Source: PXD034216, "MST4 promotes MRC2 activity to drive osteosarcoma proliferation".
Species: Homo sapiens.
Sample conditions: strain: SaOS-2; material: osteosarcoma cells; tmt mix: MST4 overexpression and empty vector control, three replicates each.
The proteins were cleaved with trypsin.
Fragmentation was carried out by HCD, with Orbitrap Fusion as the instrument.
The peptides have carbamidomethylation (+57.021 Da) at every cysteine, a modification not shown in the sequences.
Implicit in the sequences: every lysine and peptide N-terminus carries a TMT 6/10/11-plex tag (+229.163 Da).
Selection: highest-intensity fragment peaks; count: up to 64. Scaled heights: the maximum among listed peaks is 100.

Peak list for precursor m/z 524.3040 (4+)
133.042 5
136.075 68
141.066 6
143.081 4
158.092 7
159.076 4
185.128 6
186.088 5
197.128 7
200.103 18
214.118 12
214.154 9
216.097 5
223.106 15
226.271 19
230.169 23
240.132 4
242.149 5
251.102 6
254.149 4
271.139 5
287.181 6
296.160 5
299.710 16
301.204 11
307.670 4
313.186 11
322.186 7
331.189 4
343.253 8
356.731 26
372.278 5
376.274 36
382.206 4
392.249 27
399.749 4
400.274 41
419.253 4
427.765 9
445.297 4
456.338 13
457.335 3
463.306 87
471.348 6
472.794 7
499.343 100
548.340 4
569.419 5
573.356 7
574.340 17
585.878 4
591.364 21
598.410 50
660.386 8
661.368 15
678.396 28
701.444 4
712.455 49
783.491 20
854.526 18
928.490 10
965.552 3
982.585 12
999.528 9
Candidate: AVVVNAAQLASYSQSK, 0.99
Elemental formula: C87[13C]8H158N22[15N]2O28
Monoisotopic mass: 2093.1886 Da
Share of listed intensity explained: 80%
Backbone bonds with an ion: 14 of 15
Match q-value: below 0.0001
Observed mass: 2093.187 Da
Residues whose order the peaks leave open: S11-Y12
Peak annotations: 136.08 (imm(Y)) | 141.07 (int(AS-18)) | 143.08 (int(AA)) | 158.09 (int(NA-28)) | 159.08 (int(AS)) | 185.13 (int(LA)) | 186.09 (int(NA)) | 200.10 (int(AQ)) | 214.12 (int(VN)) | 214.15 (int(QL-28)) | 216.10 (int(SQ)) | 223.11 (int(SY-28)) | 230.17 (cleaved tag) | 242.15 (int(QL)) | 251.10 (int(SY)) | 271.14 (int(AAQ)) | 287.18 (y_3-18^2) | 301.20 (b_1) | 313.19 (int(VVN)) | 331.19 (y_4-17^2) | 372.28 (a_2) | 376.27 (y_1) | 400.27 (b_2) | 445.30 (y_2-18) | 463.31 (y_2) | 471.35 (a_3) | 499.34 (b_3) | 573.36 (y_3-18) | 574.34 (y_3-17) | 591.36 (y_3) | 598.41 (b_4) | 660.39 (y_4-18) | 661.37 (y_4-17) | 678.40 (y_4) | 712.46 (b_5) | 783.49 (b_6) | 854.53 (b_7) | 928.49 (y_6) | 965.55 (b_8-17) | 982.59 (b_8) | 999.53 (y_7)